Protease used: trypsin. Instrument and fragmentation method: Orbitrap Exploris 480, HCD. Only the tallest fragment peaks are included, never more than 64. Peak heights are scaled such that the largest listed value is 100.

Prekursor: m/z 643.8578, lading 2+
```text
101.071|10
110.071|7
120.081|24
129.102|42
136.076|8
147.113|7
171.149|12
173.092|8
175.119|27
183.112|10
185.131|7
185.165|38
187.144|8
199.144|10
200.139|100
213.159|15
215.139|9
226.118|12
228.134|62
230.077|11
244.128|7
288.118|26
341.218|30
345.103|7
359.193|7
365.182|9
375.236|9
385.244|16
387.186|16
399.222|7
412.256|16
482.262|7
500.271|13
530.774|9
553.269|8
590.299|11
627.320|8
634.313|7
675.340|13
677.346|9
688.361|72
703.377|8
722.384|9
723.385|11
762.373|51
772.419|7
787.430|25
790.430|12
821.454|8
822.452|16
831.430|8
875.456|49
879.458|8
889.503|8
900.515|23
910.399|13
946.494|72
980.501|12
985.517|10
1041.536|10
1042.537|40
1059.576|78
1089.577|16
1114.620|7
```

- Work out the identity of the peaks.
  175.119: y1 +R, 675.340: y6, 762.373: y7 +S, 875.456: y8 +L, 946.494: y9 +A, 1059.576: y10 +L, 228.134: b2 +NI, 341.218: b3 +L, 412.256: b4 +A, 200.139: a2, 385.244: int(LALS), 387.186: int(EAVS)

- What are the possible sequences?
  NILALSNEAVSR
Assignment confidence: 99%
Probable second peptide in the scan: VVAEVLSSDIAGK/2 at m/z 644.36, with 147.113: y1, 199.144: b2, 399.222: b4, 677.346: y7, 790.430: y8, 889.503: y9, 1089.577: y11